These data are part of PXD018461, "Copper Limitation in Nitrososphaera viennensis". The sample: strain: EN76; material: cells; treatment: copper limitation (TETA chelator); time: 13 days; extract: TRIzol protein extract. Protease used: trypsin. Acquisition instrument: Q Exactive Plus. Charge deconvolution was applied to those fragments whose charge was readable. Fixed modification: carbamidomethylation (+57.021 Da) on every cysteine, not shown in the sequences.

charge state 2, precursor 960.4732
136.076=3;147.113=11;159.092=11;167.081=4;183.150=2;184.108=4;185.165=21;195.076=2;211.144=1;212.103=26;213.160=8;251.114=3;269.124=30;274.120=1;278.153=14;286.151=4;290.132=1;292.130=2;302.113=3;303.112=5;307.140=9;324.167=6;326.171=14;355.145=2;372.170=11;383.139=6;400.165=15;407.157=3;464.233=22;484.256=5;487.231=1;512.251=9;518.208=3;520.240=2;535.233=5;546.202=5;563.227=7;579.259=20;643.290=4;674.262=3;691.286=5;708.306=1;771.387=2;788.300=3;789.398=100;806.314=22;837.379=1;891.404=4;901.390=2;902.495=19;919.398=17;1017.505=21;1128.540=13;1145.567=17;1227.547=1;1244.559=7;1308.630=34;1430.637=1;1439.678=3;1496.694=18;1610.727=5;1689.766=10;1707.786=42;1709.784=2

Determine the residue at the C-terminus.
Lysine, written K.

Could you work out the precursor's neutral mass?
The expression (m/z − 1.00728) × 2 evaluates to 1918.932 Da.

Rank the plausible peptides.
VLPNGMYQDIPIDWMK
Assignment confidence: very strong

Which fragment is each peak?
136.076,imm Y
147.113,y1
159.092,imm W
183.150,LP-28 internal
184.108,PN-28 internal
185.165,a2
211.144,LP internal
212.103,PN internal
213.160,b2
269.124,PNG internal
274.120,DW-28 internal
278.153,y2
292.130,YQ internal
302.113,DW internal
303.112,NGM internal
326.171,DIP internal
400.165,PNGM internal
407.157,YQD internal
464.233,y3
512.251,PIDW internal
520.240,YQDI internal
563.227,PNGMY internal
579.259,y4
643.290,PIDWM internal
691.286,PNGMYQ internal
771.387,y6-18
789.398,y6
1017.505,y8
1128.540,y9-17
1145.567,y9
1308.630,y10
1439.678,y11
1496.694,y12
1610.727,y13
1689.766,y14-18
1707.786,y14

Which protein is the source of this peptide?
DNA-directed RNA polymerase subunit Rpo6 (rpoK, A0A060HNC6), residues 122 to 137.

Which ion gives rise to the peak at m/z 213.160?
You are looking at b2 at m/z 213.160, which corresponds to the first 2 residues (VL), charge 1+.

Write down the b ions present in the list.
b2.

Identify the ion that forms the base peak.
The peak at m/z 789.398 is assigned to y6, which represents the last 6 residues (PIDWMK), charge 1+.